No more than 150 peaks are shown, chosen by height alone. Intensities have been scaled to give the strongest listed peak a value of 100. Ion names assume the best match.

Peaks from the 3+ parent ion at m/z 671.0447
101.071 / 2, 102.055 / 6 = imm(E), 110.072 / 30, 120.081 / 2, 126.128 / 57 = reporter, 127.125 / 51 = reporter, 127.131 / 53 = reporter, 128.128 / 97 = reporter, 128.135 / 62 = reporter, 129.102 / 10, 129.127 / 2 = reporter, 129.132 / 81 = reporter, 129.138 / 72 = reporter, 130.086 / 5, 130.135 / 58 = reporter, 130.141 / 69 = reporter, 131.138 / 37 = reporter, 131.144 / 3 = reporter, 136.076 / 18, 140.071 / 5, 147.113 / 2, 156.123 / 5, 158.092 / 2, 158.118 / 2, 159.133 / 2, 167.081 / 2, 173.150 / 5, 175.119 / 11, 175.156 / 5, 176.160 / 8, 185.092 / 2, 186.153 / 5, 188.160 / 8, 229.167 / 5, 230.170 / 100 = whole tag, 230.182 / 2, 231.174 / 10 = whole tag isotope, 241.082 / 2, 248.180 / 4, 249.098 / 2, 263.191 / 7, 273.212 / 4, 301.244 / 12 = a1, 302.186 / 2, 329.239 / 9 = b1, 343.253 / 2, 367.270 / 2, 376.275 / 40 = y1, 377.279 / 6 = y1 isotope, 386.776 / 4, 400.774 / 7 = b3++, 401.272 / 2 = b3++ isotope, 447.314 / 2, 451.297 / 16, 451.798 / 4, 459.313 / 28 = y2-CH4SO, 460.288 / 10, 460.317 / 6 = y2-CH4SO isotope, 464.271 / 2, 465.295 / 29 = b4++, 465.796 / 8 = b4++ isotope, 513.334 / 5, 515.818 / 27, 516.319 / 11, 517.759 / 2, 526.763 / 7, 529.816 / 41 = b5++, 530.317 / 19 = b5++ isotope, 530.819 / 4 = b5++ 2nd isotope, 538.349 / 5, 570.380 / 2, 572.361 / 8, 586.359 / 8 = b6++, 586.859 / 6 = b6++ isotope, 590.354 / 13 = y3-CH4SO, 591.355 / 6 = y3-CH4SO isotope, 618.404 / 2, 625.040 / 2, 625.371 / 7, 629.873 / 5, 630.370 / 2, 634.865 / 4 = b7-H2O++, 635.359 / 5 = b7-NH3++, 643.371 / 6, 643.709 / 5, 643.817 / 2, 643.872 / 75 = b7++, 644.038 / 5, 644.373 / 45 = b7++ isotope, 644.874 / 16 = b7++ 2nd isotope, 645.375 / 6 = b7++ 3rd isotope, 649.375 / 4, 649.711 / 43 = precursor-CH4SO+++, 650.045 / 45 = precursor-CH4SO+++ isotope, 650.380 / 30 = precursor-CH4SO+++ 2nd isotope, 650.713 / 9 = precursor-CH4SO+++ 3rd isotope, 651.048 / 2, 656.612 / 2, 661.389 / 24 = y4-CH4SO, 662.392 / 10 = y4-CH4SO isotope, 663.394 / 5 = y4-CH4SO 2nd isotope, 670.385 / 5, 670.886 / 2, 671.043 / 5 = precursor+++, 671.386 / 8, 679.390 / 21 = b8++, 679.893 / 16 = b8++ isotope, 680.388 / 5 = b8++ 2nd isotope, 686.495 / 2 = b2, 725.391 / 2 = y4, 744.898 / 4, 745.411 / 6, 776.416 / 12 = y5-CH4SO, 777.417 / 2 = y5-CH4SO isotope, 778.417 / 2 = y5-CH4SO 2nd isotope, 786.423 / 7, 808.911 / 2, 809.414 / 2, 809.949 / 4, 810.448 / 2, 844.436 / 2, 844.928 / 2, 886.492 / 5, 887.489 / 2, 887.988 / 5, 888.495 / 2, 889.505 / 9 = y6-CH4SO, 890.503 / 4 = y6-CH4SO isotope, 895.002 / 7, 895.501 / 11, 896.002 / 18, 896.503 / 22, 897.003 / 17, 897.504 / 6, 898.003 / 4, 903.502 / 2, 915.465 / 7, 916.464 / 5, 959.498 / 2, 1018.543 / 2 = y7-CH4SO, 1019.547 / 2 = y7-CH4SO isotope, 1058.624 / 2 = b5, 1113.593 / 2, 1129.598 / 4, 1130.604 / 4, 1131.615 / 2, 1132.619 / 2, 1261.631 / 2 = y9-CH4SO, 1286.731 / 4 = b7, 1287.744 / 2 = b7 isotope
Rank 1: (+229.16)-VK(+229.16)NEELDAMM(+15.99)K(+229.16)
Reliability: uncertain
Runners-up: (+229.16)-VK(+229.16)NEELDAM(+15.99)MK(+229.16) (uncertain)
Same sequence; the site is what is uncertain.

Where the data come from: Sample origin: Mus musculus. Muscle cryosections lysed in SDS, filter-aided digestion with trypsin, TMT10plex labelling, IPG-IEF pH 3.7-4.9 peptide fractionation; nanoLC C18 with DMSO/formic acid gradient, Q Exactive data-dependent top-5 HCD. Sample details: strain: C57BL/6 background; material: tibialis anterior muscle; health: mixed: healthy and Duchenne muscular dystrophy models; multiplexed genotypes: wild type, mdx, mdx52 (3 mice each); fraction: IEF fraction 66. Protease: trypsin. Peptides were fragmented with HCD and the spectra were recorded on Q Exactive.